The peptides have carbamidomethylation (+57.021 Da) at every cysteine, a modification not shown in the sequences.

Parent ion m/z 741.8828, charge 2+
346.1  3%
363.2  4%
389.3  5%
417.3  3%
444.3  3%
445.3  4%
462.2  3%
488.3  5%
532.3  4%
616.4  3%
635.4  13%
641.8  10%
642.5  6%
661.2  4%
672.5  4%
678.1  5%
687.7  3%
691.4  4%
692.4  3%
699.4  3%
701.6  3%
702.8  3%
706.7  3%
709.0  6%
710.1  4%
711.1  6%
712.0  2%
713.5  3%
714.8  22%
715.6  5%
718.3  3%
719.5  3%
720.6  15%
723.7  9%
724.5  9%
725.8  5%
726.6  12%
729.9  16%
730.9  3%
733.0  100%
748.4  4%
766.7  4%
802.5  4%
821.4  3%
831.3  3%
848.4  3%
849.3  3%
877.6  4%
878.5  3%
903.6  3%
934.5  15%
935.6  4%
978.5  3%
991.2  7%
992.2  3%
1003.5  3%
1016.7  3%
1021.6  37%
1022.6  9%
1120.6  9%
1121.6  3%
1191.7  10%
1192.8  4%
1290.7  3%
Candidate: QYAVSGEIFVVDR, 99%
Formula: C67H103N17O21
Calculated monoisotopic mass: 1481.7514 Da
Precursor error: -0.3 ppm
Matched intensity: 56%
Bonds covered: 9 of 12
Protein match: DNA topoisomerase 2-beta (TOP2B, Q02880)
Position in protein: 927-939
Organism: Homo sapiens
Stretches of unproven order: Q1-Y2, V11-R13
Ions assigned:
- b3-NH3, 346.1
- b3, 363.2
- y3, 389.3
- b4-H2O, 444.3
- b4-NH3, 445.3
- b4, 462.2
- y4, 488.3
- b5-NH3, 532.3
- y5, 635.4
- b7-NH3, 718.3
- precursor-H2O++, 733.0
- y6, 748.4
- b8-NH3, 831.3
- b8, 848.4
- y7, 877.6
- y8, 934.5
- y8 isotope, 935.6
- b9-NH3, 978.5
- y9-H2O, 1003.5
- y9, 1021.6
- y9 isotope, 1022.6
- y10, 1120.6
- y10 isotope, 1121.6
- y11, 1191.7
- y11 isotope, 1192.8
- b12-H2O, 1290.7

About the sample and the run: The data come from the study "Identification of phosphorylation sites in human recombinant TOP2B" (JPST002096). Organism(s): Homo sapiens. Conditions of this sample: strain: HEK293 (protein source); material: recombinant deubiquitinated TOP2B protein, gel band; method: nano C18 LC-MS/MS, LTQ-Orbitrap Velos Pro, CID top-10. The sample was digested using trypsin. Fragmentation mode: CID. The fragment scans are low resolution (about ±0.5 m/z).